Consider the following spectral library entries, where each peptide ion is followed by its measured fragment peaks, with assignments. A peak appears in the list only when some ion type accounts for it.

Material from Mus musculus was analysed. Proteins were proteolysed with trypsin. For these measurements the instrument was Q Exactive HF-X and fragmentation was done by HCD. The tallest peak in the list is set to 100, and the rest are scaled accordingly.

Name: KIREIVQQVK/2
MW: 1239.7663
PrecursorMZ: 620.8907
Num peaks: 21
86.097 100 imm(L/I)
101.071 18 imm(Q)
102.055 11 imm(E)
129.102 96 y1-H2O
130.087 27 y1-NH3
147.113 57 y1
246.182 26 y2
357.213 9 y3-NH3
434.278 15 b7++
489.306 8 b8-H2O++
489.791 23 b8-NH3++
498.304 52 b8++
502.301 9 y4
547.838 25 b9++
612.378 31 precursor-NH3++
640.417 10 b5
739.480 15 b6
867.538 29 b7
995.605 23 b8
1094.669 8 b9
1095.670 10 y9-NH3
Reliability: secure

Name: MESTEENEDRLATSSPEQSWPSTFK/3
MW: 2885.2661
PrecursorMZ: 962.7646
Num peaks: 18
233.096 32 a2
261.090 48 b2
579.313 100 y5
603.794 29 y10++
852.418 21 y7
911.445 13 y16++
980.471 23 y8
1090.499 16 y19++
1146.530 15 y20-NH3++
1155.028 14 y20++
1155.526 23 y20++ iso1
1206.565 68 y10
1219.541 18 y21++
1270.069 19 y22++
1293.592 18 y11
1405.559 16 b12
1481.669 16 y13
1680.680 22 b15
Reliability: secure

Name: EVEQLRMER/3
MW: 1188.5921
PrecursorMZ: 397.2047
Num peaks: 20
84.045 9 imm(E-H2O)
86.097 100 imm(L/I)
101.071 2 imm(Q)
102.055 10 a1
112.087 2 imm(R-NH3)
158.092 3 y1-NH3
175.119 15 y1
201.123 7 a2
211.107 3 b2-H2O
296.155 8 y4++
352.696 12 y5++
407.721 2 y6-H2O++
408.213 10 y6-NH3++
416.726 20 y6++
435.203 4 y3
472.242 23 y7-H2O++
472.737 5 y7-NH3++
481.247 39 y7++
530.781 3 y8++
574.275 3 y4-NH3
Reliability: secure

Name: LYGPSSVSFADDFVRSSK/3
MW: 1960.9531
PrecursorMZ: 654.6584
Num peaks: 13
136.076 100 imm(Y)
147.113 47 y1
249.160 68 a2
277.155 13 b2
722.858 14 y13++
766.374 17 y14++
814.895 14 y15++
815.397 17 y15++ iso1
838.437 19 y7
843.406 53 y16++
953.460 21 y8
1171.558 15 y10
1258.599 49 y11
Reliability: secure

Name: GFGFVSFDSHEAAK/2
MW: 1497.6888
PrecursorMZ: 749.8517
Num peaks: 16
110.071 27 imm(H)
120.081 88 imm(F)
129.102 85 y1-H2O
130.086 30 y1-NH3
147.113 32 y1
177.102 51 a2
201.123 18 y2-NH3
205.097 39 b2
262.118 57 b3
381.191 46 a4
409.186 16 b4
642.313 16 y6
757.341 21 y7
904.424 24 y8
991.446 100 y9
1090.515 43 y10
Reliability: secure